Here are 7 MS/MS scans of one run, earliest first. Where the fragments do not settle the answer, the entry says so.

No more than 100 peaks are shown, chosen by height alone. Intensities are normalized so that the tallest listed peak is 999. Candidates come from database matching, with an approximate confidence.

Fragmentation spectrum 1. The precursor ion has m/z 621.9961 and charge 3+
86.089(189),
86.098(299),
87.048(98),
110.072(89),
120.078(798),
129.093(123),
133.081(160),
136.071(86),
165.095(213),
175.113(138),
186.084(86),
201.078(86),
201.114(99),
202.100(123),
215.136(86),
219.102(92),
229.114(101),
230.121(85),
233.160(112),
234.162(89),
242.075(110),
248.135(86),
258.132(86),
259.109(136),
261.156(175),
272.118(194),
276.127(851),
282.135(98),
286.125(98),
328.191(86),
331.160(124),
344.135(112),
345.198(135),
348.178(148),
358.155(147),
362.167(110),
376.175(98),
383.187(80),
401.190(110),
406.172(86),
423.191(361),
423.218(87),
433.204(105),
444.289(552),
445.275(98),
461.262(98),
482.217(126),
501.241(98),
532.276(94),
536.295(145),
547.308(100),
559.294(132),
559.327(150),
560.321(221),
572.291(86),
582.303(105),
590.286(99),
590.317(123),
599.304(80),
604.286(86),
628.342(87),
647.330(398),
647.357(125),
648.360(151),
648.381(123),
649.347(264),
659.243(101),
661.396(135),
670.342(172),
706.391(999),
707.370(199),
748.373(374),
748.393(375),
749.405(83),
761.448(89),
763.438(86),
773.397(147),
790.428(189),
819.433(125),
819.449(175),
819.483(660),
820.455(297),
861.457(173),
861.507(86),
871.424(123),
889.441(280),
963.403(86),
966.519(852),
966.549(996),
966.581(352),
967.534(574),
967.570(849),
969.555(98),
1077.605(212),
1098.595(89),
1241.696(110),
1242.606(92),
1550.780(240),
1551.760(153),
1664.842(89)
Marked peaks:
immonium L/I 86.098
immonium F 120.078
a2 201.114
b2 229.114
y3-NH3 331.160
y3 348.178
b3 358.155
y4 461.262
y5-H2O 572.291
y5 590.317
b5 604.286
y6 647.330
y7 748.393
y7 M+1 749.405
y8 861.457
b8-H2O 871.424
b8 889.441
y12-H2O 1241.696
y12-NH3 1242.606
Peptide call: IDEVFDVAIITGELNSK as its M+1 isotope (prob. 99%)

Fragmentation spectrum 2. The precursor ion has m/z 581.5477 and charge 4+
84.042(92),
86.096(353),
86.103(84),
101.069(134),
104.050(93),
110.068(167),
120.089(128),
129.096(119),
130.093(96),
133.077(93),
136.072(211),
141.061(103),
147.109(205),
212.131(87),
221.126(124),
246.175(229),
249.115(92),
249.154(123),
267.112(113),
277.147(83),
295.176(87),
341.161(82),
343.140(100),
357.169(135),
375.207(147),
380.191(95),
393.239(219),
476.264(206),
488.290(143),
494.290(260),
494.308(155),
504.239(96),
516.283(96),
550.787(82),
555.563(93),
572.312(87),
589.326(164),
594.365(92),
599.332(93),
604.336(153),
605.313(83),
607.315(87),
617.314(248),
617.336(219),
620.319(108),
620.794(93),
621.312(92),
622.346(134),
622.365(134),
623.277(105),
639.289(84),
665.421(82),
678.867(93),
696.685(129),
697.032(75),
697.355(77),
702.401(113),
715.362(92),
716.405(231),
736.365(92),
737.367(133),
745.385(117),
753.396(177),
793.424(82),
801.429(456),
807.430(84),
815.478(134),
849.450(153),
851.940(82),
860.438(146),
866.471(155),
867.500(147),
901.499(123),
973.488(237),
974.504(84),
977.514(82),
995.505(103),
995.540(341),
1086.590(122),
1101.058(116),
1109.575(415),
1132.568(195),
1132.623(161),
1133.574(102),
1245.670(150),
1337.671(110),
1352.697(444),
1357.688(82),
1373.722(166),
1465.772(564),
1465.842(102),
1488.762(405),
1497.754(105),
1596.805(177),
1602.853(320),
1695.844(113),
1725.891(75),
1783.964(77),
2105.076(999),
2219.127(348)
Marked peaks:
immonium E-H2O 84.042
immonium L/I 86.096
immonium Q 101.069
immonium M 104.050
immonium H 110.068
y1 147.109
y2 246.175
a2 249.154
b2 277.147
int LDQ 357.169
int IHE 380.191
y3 393.239
y4 494.290
b4-H2O 504.239
y5-H2O 604.336
y5-NH3 605.313
b5 621.312
y5 622.365
y11-NH3++ 678.867
y6-NH3 736.365
y18+++ 737.367
y6 753.396
y13++ 801.429
y7-NH3 849.450
y14++ 851.940
y7 866.471
y15++ 901.499
y8-H2O 977.514
y16++ 995.505
y8 995.540
y9 1132.568
y9 M+1 1133.574
y10 1245.670
y11 1373.722
y12 1488.762
y15-H2O 1783.964
Peptide call: LYGM[+57.0215]VTLDQIHEIMQTFVK (prob. 40%) or [+57.0215]-LYGMVTLDQIHEIMQTFVK (prob. 35%)

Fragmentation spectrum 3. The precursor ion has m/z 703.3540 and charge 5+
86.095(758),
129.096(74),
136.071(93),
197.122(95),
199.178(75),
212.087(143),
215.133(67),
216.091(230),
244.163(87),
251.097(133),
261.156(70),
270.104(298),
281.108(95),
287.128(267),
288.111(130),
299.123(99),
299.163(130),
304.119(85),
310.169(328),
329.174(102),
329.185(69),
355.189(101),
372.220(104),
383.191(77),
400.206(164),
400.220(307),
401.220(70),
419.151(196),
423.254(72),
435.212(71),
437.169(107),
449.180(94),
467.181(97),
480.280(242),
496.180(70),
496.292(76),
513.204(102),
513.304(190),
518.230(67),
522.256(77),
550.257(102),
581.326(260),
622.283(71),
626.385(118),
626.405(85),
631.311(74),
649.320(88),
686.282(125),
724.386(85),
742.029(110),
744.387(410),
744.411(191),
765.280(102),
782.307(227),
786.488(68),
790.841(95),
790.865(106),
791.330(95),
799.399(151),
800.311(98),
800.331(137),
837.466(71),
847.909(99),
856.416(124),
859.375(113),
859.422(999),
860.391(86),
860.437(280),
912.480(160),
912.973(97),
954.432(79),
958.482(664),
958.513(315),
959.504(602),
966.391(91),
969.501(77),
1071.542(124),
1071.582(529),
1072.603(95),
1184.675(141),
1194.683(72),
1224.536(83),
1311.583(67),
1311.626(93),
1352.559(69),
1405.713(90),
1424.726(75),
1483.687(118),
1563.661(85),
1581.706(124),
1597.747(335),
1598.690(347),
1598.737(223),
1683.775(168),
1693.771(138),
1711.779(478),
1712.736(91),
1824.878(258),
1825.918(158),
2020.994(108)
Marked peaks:
immonium L/I 86.095
a2 216.091
int TNA 287.128
y2 310.169
int ITN 329.185
int ITNA 400.220
int ITNA M+1 401.220
y3 423.254
int DYTG 437.169
y4 480.280
y5 581.326
y6 744.387
b7 791.330
y7 859.422
y7 M+1 860.437
y8 958.482
y9 1071.582
y9 M+1 1072.603
y10 1184.675
b30++ 1683.775
Peptide call: [+57.0215]-EGMSQSNNPSKEELDLIITNALIVDYTGIYK (prob. 25%)

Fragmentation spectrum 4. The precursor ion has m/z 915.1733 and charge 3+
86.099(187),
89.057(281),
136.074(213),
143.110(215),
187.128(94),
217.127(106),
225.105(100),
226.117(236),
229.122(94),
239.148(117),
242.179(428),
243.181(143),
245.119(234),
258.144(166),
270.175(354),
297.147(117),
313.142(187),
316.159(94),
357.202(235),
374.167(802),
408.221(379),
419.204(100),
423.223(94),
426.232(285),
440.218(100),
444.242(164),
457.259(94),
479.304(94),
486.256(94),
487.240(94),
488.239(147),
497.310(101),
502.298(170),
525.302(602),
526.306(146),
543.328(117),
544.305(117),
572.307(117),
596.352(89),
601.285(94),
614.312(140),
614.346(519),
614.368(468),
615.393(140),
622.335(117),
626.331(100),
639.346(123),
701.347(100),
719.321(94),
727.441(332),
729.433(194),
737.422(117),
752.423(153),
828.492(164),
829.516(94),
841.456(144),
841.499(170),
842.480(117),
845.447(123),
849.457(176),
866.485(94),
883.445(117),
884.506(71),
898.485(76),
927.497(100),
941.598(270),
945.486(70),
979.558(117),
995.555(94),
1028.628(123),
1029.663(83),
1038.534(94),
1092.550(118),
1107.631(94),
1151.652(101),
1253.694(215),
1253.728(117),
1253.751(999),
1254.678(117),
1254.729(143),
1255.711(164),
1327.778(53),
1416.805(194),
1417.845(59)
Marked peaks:
immonium L/I 86.099
immonium Y 136.074
a2 242.179
a2 M+1 243.181
y2-NH3 258.144
b2 270.175
b3 357.202
b4-H2O 426.232
b4 444.242
y4 502.298
b5-H2O 525.302
b5-H2O M+1 526.306
b5 543.328
b6-H2O 596.352
b6 614.346
y5 615.393
int PQSLVN 639.346
b7 727.441
y6 729.433
y7 828.492
b8 841.499
y8 941.598
y9 1028.628
y19-NH3++ 1092.550
y11 1253.728
y11 M+1 1254.729
y11 M+2 1255.711
b12 1327.778
y12 1416.805
Peptide call: [+57.0215]-LVSSVALNPFELYPQSLVNLNIQK (prob. 75%)

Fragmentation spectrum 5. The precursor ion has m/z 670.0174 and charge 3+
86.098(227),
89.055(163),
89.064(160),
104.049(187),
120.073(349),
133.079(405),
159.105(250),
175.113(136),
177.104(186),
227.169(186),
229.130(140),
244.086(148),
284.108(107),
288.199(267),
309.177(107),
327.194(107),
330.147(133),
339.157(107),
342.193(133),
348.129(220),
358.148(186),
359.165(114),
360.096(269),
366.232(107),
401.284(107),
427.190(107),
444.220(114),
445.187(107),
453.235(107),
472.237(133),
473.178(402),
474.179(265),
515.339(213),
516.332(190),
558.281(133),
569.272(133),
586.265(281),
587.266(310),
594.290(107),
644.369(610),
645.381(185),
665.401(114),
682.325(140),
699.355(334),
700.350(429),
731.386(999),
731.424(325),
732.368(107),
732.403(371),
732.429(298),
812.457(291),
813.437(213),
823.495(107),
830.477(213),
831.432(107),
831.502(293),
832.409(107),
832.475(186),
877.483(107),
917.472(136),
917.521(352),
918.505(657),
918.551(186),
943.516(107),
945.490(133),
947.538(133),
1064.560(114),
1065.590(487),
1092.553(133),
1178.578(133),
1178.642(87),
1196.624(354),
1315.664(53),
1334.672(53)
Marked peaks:
immonium L/I 86.098
y1 175.113
b2 227.169
y2 288.199
b3 342.193
y3 401.284
b4-H2O 453.235
y4 516.332
a5 558.281
b5 586.265
y5 645.381
b6 699.355
y6 732.403
b7 812.457
y7-H2O 813.437
y7 831.432
y8 918.505
b8 943.516
y9 1065.590
y10-H2O 1178.578
y10 1196.624
Peptide call: ILDEDLIMFSVSEN[+0.9840]LIR (prob. 45%) or ILDEDLIMFSVSENLIR as its M+1 isotope (prob. 20%)

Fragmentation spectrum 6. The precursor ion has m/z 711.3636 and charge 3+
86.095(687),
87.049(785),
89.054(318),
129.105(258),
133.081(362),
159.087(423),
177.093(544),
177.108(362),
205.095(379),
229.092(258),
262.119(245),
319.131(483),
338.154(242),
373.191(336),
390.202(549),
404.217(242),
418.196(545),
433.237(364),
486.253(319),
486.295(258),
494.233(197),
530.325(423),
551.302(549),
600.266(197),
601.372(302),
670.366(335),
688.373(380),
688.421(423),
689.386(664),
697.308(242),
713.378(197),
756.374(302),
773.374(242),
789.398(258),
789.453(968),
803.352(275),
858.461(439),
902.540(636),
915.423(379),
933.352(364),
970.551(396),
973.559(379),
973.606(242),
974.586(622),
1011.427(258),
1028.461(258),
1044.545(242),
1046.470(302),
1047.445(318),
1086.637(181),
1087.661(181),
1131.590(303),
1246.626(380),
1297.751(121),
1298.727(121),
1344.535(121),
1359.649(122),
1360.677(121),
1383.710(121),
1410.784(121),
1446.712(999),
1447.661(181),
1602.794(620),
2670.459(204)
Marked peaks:
immonium L/I 86.095
y4 530.325
y5 601.372
y6-H2O 670.366
y6 688.421
y7 789.453
y8 902.540
b9 933.352
y9 973.559
b10-H2O 1028.461
b10 1046.470
y10 1086.637
b16 1602.794
Peptide call: ASGWNESNSLIALTSALIER (prob. 90%)

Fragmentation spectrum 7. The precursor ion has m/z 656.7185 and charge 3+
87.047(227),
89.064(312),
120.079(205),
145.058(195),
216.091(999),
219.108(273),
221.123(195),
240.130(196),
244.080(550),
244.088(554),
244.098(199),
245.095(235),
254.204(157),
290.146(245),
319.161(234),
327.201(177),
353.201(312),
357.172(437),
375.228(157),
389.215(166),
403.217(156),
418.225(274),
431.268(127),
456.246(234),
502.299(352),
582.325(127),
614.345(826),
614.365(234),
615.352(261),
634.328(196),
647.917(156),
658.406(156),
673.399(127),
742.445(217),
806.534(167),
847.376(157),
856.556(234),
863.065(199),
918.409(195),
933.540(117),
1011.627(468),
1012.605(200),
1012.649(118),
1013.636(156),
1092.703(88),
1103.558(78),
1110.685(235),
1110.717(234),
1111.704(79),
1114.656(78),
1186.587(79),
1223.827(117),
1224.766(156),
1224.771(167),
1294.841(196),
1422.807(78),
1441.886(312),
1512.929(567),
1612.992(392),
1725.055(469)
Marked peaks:
immonium F 120.079
a1 145.058
a2 216.091
b2 244.098
int AFA 290.146
y3 319.161
b3 357.172
int VAFA 389.215
y4 418.225
int LVAF 431.268
b4 456.246
y6 614.345
y6 M+1 615.352
y13++ 647.917
y7 742.445
y17++ 863.065
y10 1011.627
y11-H2O 1092.703
y11 1110.685
y11 M+1 1111.704
y13 1294.841
y14 1441.886
y15 1512.929
y17 1725.055
Peptide call: [+57.0215]-DALVAFALVGVLKPVVGDK (prob. 45%) or D[+57.0215]ALVAFALVGVLKPVVGDK (prob. 20%)

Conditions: The sample: organism: Helicobacter pylori. Protease used: trypsin.